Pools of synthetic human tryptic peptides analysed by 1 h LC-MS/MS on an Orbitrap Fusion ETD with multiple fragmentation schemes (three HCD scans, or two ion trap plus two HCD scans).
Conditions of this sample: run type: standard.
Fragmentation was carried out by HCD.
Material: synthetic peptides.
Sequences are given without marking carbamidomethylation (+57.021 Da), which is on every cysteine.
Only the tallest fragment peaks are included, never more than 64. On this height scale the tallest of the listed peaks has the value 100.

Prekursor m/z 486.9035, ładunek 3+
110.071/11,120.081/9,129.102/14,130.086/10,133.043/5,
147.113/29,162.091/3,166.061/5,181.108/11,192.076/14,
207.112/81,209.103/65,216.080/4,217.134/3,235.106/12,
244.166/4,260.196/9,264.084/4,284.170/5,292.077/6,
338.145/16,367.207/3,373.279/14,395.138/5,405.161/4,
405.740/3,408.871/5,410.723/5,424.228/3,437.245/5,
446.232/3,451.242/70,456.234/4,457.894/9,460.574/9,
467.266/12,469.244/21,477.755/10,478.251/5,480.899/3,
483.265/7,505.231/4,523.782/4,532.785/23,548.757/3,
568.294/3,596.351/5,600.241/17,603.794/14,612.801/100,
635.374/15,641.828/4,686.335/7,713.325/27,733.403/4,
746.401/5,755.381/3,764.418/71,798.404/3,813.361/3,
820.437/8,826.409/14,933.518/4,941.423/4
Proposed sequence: SFCMLSHLAQHK (near certain, 99%)
Modified residues: only the fixed ones
Mass error: -1.4 ppm
Bond coverage: 10 of 11
Precursor neutral mass: 1457.689 Da
Residues whose order the peaks leave open: A9-Q10
Peak annotations:
110.071/11 "imm. H",120.081/9 "imm. F",129.102/14 "y1-H2O",130.086/10 "y1-NH3",133.043/5 "imm. C(cam)",
147.113/29 "y1",162.091/3 "?",166.061/5 "?",181.108/11 "?",192.076/14 "?",
207.112/81 "a2",209.103/65 "?",216.080/4 "?",217.134/3 "?",235.106/12 "b2",
244.166/4 "?",260.196/9 "?",264.084/4 "CM-CO internal",284.170/5 "y2",292.077/6 "CM internal",
338.145/16 "?",367.207/3 "y6++",373.279/14 "?",395.138/5 "b3",405.161/4 "CML internal",
405.740/3 "?",408.871/5 "y10+++",410.723/5 "y7++",424.228/3 "?",437.245/5 "?",
446.232/3 "?",451.242/70 "?",456.234/4 "?",457.894/9 "y11+++",460.574/9 "?",
467.266/12 "y8++",469.244/21 "?",477.755/10 "?",478.251/5 "?",480.899/3 "precursor-H2O+++",
483.265/7 "y4",505.231/4 "?",523.782/4 "y9-H2O++",532.785/23 "y9++",548.757/3 "?",
568.294/3 "?",596.351/5 "y5",600.241/17 "?",603.794/14 "y10-H2O++",612.801/100 "y10++",
635.374/15 "?",641.828/4 "?",686.335/7 "y11++",713.325/27 "?",733.403/4 "y6",
746.401/5 "?",755.381/3 "?",764.418/71 "?",798.404/3 "?",813.361/3 "?",
820.437/8 "y7",826.409/14 "?",933.518/4 "y8",941.423/4 "?"